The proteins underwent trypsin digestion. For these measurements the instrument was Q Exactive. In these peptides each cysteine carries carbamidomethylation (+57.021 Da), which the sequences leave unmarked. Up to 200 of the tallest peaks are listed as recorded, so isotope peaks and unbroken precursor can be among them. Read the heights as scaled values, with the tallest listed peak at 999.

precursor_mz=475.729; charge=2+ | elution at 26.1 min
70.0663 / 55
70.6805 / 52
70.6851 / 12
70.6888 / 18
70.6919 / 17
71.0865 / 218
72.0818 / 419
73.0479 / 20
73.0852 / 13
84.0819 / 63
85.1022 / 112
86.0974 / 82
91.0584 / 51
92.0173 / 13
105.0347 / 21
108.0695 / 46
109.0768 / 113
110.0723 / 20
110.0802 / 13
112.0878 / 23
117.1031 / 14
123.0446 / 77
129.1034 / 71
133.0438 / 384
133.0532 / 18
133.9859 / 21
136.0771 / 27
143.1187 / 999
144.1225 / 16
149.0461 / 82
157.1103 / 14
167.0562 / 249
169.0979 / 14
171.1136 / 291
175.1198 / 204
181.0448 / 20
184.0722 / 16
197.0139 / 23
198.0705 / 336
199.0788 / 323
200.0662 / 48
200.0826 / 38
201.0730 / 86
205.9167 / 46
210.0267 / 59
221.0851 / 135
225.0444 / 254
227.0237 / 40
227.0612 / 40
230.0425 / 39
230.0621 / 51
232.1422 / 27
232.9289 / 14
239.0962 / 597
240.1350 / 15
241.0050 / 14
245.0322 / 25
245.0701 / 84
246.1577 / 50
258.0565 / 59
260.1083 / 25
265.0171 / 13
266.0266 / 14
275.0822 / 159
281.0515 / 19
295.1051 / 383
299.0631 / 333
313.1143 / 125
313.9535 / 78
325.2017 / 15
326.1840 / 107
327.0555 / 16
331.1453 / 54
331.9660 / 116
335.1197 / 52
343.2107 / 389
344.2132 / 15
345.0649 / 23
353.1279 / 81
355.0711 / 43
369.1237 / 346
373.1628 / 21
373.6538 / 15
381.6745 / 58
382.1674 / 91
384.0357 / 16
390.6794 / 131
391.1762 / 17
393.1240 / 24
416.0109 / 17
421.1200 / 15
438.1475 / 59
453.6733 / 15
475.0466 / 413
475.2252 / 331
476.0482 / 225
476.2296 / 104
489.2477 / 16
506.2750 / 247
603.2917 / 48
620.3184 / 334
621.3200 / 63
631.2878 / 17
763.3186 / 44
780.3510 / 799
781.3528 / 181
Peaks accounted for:
70.07: Imm-P
72.08: Imm-V
73.09: Imm-V M+1
112.09: Imm-R-NH3
133.04: Imm-C(cam)
136.08: Imm-Y
143.12: a2
144.12: a2 M+1
157.11: y1-H2O
169.10: internal PA
171.11: b2
175.12: y1
246.16: y2
260.11: internal VC
275.08: internal CN
325.20: y3-H2O
326.18: y3-NH3
331.15: b3
343.21: y3
344.21: y3 M+1
382.17: y6-NH3²⁺
390.68: y6²⁺
438.15: internal CNY
489.25: y4-NH3
506.28: y4
603.29: y5-NH3
620.32: y5
621.32: y5 M+1
763.32: y6-NH3
780.35: y6
781.35: y6 M+1
Call: AVCNYPAR - 99%
Formula: C40H63N13O12S; Theoretical neutral mass: 949.4440 Da; Share of listed intensity explained: 44%; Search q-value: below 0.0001; Measured neutral mass: 949.443 Da; Residues the ladder does not order: A1-V2